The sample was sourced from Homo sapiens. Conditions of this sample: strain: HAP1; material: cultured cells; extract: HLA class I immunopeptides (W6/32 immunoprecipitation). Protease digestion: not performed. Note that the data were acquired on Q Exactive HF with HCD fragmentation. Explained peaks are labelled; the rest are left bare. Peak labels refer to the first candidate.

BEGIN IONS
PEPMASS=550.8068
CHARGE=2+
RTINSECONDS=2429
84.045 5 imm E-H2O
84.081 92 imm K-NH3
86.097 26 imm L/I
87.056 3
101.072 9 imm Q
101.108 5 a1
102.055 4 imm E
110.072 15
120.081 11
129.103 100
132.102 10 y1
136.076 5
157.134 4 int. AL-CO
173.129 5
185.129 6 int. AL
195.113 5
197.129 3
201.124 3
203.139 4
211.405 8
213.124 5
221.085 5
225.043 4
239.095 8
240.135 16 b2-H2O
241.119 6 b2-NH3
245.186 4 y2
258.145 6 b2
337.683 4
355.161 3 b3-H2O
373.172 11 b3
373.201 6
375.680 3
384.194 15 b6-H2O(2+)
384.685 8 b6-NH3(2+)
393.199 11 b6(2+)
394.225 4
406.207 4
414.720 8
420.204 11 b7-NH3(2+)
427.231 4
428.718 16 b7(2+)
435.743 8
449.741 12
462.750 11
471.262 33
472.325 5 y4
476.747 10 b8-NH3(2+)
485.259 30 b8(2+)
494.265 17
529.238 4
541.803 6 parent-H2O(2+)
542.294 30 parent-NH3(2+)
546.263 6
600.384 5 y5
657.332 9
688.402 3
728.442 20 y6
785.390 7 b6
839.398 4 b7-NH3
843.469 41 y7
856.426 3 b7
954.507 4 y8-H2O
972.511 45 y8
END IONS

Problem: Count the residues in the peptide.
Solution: A total of 9 residues.

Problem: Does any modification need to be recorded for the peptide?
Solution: No, none.

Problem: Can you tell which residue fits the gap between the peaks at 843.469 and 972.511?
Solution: Spacing 129.042 -> glutamate (E), residue mass 129.043.

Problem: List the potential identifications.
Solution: KEDQQRALL - very strong, 99%

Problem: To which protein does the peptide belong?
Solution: Microtubule cross-linking factor 2 (MTCL2, O94964), residues 863 to 871.

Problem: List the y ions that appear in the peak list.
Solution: y1, y2, y4, y5, y6, y7 and y8.